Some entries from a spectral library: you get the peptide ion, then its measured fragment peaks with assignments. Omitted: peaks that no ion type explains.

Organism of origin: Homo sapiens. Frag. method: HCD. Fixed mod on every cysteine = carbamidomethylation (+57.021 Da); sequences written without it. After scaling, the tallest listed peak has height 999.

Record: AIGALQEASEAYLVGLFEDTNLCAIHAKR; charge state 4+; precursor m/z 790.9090
102.0555, 49 (immonium E)
110.0717, 53 (immonium H)
120.0811, 556 (immonium F)
136.0759, 999 (immonium Y)
143.1181, 101 (internal IG-28)
157.1337, 172 (a2)
171.1132, 52 (internal IG)
175.1192, 271 (y1)
185.1288, 69 (b2)
185.1648, 74 (internal LV-28)
199.0717, 66 (internal SE-18)
200.1394, 108 (internal AK)
213.1597, 46 (internal LV)
216.0982, 54 (internal TN)
217.0818, 56 (internal SE)
228.1345, 56 (internal NL)
233.1650, 100 (internal LF-28)
242.1499, 155 (b3)
249.1236, 89 (internal FE-28)
261.1594, 51 (internal LF)
270.1811, 100 (internal LVG)
277.1192, 110 (internal FE)
303.2140, 94 (y2)
313.1869, 117 (b4)
318.1804, 61 (internal GLF)
329.1467, 46 (internal QEA)
374.2510, 209 (y3)
392.1456, 76 (internal FED)
511.3109, 394 (y4)
592.3224, 118 (y10(2+))
624.3964, 120 (y5)
641.3258, 41 (y11-17(2+))
649.8356, 92 (y11(2+))
683.3720, 62 (b7)
695.4323, 189 (y6)
705.3517, 44 (y12-18(2+))
714.3560, 137 (y12(2+))
754.4133, 64 (b8)
779.3816, 45 (y13-17(2+))
787.8914, 264 (y13(2+))
844.4332, 70 (y14(2+))
855.4617, 348 (y7)
864.4343, 62 (y15-17(2+))
872.9443, 295 (y15(2+))
922.4805, 123 (y16(2+))
952.4772, 55 (b10-18)
968.5474, 144 (y8)
970.4846, 113 (b10)
1023.5150, 60 (b11-18)
1024.5033, 41 (b11-17)
1041.5220, 245 (b11)
1082.5903, 134 (y9)
1183.6382, 104 (y10)
1186.5836, 46 (b12-18)
1204.5869, 111 (b12)
1298.6638, 104 (y11)
1427.7161, 61 (y12)
ID confidence: 99%

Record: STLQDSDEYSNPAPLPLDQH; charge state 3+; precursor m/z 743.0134
110.0720, 24 (immonium H)
136.0763, 194 (immonium Y)
141.1027, 78 (internal PA-28)
156.0775, 79 (y1)
161.0928, 31 (a2)
169.0979, 66 (internal PA)
171.0772, 24 (b2-18)
183.1500, 166 (internal PL-28)
189.0879, 60 (b2)
202.0831, 45 (internal SN)
211.1450, 124 (internal PL)
212.1042, 33 (internal NP)
242.1507, 60 (internal LQ)
245.0766, 24 (internal DE)
266.1266, 57 (y2-18)
267.1096, 87 (y2-17)
284.1352, 65 (y2)
284.1617, 99 (b3-18)
302.1732, 23 (b3)
305.1547, 72 (y5(2+))
326.1724, 107 (internal PLD)
343.1988, 38 (internal TLQ)
357.1769, 31 (internal LQD)
399.1624, 97 (y3)
410.2229, 86 (y7(2+))
430.2320, 50 (b4)
446.1526, 22 (internal QDSD)
454.2309, 139 (internal PLDQ)
494.2699, 36 (y9(2+))
512.2475, 30 (y4)
536.3109, 78 (internal PLPLD)
545.2593, 47 (b5)
591.2896, 56 (y5-18)
592.2811, 37 (y5-17)
609.3015, 999 (y5)
632.2964, 23 (b6)
664.3694, 78 (internal PLPLDQ)
722.3846, 45 (y6)
747.3172, 49 (b7)
801.4297, 41 (y7-18)
819.4397, 863 (y7)
858.3517, 48 (b8-18)
876.3630, 155 (b8)
890.4760, 63 (y8)
987.5303, 153 (y9)
1021.4105, 30 (b9-18)
1039.4259, 69 (b9)
1108.4454, 81 (b10-18)
1126.4546, 35 (b10)
1222.4950, 62 (b11-18)
1223.4877, 67 (b11-18 M+1)
1240.5007, 103 (b11)
ID confidence: 99%